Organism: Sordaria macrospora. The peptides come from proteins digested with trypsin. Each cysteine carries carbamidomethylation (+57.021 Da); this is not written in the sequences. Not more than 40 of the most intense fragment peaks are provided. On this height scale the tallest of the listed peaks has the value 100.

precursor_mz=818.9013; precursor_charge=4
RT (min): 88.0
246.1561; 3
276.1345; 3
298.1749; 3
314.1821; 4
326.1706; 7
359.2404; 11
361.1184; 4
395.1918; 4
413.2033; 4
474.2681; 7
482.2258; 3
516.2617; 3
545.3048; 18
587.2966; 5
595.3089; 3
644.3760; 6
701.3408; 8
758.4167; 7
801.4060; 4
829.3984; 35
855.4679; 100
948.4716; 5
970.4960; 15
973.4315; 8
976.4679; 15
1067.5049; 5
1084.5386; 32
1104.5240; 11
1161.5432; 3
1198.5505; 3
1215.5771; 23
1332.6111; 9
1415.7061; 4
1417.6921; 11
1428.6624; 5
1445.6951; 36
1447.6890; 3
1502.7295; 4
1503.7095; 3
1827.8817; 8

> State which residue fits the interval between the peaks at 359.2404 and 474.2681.
Observed 115.0277, residue mass 115.0269, matched to aspartate (D).

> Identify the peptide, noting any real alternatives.
LRDMANQFQGGGGLPDISSLMNDPNVADLAR
Conf.: confident, 99%

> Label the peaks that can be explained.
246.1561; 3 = y2
276.1345; 3 = QF internal
298.1749; 3 = none
314.1821; 4 = none
326.1706; 7 = LPD internal
359.2404; 11 = y3
361.1184; 4 = MND internal
395.1918; 4 = none
413.2033; 4 = PDIS internal
474.2681; 7 = y4
482.2258; 3 = none
516.2617; 3 = b4
545.3048; 18 = y5
587.2966; 5 = b5
595.3089; 3 = none
644.3760; 6 = y6
701.3408; 8 = b6
758.4167; 7 = y7
801.4060; 4 = a7
829.3984; 35 = b7
855.4679; 100 = y8
948.4716; 5 = a8
970.4960; 15 = y9
973.4315; 8 = none
976.4679; 15 = b8
1067.5049; 5 = y10-NH3
1084.5386; 32 = y10
1104.5240; 11 = b9
1161.5432; 3 = b10
1198.5505; 3 = y11-NH3
1215.5771; 23 = y11
1332.6111; 9 = b13
1415.7061; 4 = y13
1417.6921; 11 = a14
1428.6624; 5 = b14-NH3
1445.6951; 36 = b14
1447.6890; 3 = none
1502.7295; 4 = y14
1503.7095; 3 = none
1827.8817; 8 = y17